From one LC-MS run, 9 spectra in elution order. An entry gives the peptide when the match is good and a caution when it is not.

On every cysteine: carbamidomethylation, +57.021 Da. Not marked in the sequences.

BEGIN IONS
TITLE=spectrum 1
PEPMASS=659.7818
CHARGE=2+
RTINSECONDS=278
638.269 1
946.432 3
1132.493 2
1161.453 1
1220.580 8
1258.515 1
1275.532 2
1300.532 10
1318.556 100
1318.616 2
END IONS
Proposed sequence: GEADRDTY(ph)RR
Match confidence: 50%
Lower-ranked matches: GEADRDT(ph)YRR [10%]
Precursor neutral mass: 1317.549 Da
Assignments (best match): y6 at 946.43, y8 at 1132.49, precursor at 1318.56

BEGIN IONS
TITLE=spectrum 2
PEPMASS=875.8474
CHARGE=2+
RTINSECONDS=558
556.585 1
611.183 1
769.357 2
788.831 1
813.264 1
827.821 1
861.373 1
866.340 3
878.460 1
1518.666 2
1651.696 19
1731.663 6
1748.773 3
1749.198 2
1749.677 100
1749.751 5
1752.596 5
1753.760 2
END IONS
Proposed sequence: DSGKS(ph)EESSHYSTEK
Match confidence: 25%
Lower-ranked matches: DS(ph)GKSEESSHYSTEK [25%]
Precursor neutral mass: 1749.680 Da
Assignments (best match): b7 at 813.26

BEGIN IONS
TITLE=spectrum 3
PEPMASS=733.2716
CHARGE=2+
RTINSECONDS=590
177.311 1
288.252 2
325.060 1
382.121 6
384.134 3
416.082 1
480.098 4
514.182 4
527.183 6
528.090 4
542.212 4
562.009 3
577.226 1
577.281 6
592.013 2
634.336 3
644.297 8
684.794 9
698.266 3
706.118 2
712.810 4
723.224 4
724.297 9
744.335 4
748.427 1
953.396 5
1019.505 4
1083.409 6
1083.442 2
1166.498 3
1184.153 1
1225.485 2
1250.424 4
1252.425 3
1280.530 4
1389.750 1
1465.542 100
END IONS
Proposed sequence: SKS(ph)PY(ph)SGSSYSR
Match confidence: 60%
Lower-ranked matches: SKS(ph)PYSGSSY(ph)SR [15%]
Precursor neutral mass: 1464.529 Da
Assignments (best match): y9 at 1083.41, y9 2+ at 542.21, y10 at 1250.42, b5 at 723.22, y11-H3PO4 at 1280.53, precursor at 1465.54

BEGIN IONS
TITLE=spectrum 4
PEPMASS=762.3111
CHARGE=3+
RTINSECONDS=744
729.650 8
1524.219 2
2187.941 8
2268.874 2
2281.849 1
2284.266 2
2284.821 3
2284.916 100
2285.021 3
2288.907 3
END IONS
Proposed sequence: not identified
Precursor neutral mass: 2283.911 Da

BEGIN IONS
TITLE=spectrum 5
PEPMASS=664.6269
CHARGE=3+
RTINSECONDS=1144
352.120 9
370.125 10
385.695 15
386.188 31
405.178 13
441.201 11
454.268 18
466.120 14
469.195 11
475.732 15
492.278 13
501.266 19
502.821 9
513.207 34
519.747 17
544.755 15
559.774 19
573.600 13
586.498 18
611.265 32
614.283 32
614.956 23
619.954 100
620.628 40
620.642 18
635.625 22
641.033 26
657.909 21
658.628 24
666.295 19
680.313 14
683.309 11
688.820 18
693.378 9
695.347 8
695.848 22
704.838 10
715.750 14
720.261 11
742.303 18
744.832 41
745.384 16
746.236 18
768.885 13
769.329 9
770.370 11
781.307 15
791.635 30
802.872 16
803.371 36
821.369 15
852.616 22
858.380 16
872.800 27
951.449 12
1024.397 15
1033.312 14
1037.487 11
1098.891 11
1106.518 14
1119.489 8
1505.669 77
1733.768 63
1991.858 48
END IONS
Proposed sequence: EEEVERPVS(ph)SPGDPEQK
Match confidence: 65%
Lower-ranked matches: EEEVERPVSS(ph)PGDPEQK [35%]
Precursor neutral mass: 1990.859 Da
Assignments (best match): y4 at 501.27, y7 at 770.37, y9 at 1024.40, y12 2+ at 688.82, y13 at 1505.67, y14 2+ at 802.87, y15 at 1733.77, y12-NH3 2+ at 680.31, y13-NH3 2+ at 744.83, y15-H2O 2+ at 858.38, b3-H2O at 370.13, b4-H2O at 469.20, b8-NH3 at 951.45, b8-H2O 2+ at 475.73, b9-H3PO4 at 1037.49, precursor-H2O 3+ at 658.63, precursor at 1991.86

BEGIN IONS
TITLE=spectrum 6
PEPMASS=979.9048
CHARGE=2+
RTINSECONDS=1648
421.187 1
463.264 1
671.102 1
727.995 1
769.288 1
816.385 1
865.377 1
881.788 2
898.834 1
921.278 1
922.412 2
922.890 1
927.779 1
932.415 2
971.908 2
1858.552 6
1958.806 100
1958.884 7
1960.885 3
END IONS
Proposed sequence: DNWSSSDGKDDPIEVS(ph)K
Match confidence: 25%
Lower-ranked matches: DNWSSS(ph)DGKDDPIEVSK [15%]; DNWS(ph)SSDGKDDPIEVSK [10%]; DNWSS(ph)SDGKDDPIEVSK [10%]
Precursor neutral mass: 1957.795 Da
Assignments (best match): y15 2+ at 865.38, y15-H3PO4 2+ at 816.39, precursor at 1958.81

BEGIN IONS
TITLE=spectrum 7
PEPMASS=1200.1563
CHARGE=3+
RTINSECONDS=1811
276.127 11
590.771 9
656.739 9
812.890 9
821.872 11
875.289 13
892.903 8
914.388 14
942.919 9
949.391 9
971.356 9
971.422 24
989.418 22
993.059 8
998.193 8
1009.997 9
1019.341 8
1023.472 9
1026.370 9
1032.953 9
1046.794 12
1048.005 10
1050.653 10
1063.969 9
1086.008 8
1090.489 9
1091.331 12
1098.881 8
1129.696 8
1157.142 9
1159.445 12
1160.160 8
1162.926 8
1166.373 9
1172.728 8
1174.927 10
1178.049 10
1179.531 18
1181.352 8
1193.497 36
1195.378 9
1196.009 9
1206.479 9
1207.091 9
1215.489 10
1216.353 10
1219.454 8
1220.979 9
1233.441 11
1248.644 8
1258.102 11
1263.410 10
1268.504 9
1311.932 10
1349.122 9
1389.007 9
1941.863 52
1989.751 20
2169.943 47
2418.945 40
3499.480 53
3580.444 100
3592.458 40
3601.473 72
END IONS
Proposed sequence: SNDSTEQNLS(ph)DGTPMPDSYPTTPSSTDAATSESK
Match confidence: 30%
Lower-ranked matches: SNDSTEQNLSDGT(ph)PMPDSYPTTPSSTDAATSESK [20%]; S(ph)NDSTEQNLSDGTPMPDSYPTTPSSTDAATSESK [5%]
Precursor neutral mass: 3597.447 Da
Assignments (best match): y12 2+ at 590.77, y16 2+ at 821.87, y19 at 1941.86, y19 2+ at 971.42, y21 at 2169.94, b9 at 989.42, b22 at 2418.95, y18-NH3 2+ at 914.39

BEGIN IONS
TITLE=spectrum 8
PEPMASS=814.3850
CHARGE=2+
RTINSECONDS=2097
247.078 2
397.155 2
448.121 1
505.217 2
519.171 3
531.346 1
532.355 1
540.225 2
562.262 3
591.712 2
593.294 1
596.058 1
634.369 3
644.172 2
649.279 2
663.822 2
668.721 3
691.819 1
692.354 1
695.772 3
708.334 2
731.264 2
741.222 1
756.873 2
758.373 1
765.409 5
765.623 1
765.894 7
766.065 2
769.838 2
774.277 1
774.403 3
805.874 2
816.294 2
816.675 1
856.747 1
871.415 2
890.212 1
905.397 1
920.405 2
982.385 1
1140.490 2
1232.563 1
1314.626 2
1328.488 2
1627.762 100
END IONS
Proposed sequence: DMES(ph)PTKLDVTLAK
Match confidence: 70%
Lower-ranked matches: DMESPT(ph)KLDVTLAK [20%]
Precursor neutral mass: 1626.755 Da
Assignments (best match): y5 at 531.35, y13 2+ at 756.87, b2 at 247.08, b6 at 741.22, b8 at 982.39, b11 2+ at 649.28, b13-H3PO4 2+ at 692.35, precursor-H3PO4 2+ at 765.41, precursor-NH3 2+ at 805.87, precursor at 1627.76

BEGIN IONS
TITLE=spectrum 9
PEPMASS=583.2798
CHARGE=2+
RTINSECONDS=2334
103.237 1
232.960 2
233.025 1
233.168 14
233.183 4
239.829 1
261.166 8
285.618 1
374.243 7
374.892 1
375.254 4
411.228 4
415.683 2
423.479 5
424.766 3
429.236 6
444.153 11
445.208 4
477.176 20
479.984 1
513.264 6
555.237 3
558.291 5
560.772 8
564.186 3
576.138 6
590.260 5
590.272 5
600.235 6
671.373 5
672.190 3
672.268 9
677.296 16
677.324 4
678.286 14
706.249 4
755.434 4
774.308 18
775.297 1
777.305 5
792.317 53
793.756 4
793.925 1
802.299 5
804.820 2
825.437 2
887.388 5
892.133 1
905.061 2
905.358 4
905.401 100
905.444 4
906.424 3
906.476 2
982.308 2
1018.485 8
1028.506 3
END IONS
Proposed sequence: FLIDSIY(ph)SK
Match confidence: 99%
Mods: phosphorylation on Y7
Calculated monoisotopic mass: 1164.5468 Da
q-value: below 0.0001
Precursor neutral mass: 1164.545 Da
Assignments: y3 at 477.18, y4 at 590.26, y5 at 677.30, y6 at 792.32, y7 at 905.40, y8 at 1018.49, b3 at 374.24, y6-H2O at 774.31, y6-NH3 at 775.30, y7-H2O at 887.39, b5-H2O at 558.29, b6-H2O at 671.37, a2 at 233.17, int LIDS at 429.24, int SIY(ph) at 444.15

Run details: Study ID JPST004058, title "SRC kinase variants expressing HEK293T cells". The sample derives from Homo sapiens. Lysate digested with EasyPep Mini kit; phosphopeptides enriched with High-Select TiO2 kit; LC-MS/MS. Experimental condition: strain: HEK293T; material: cell lysate; extract: TiO2 phosphopeptide enrichment. Cleaved with trypsin.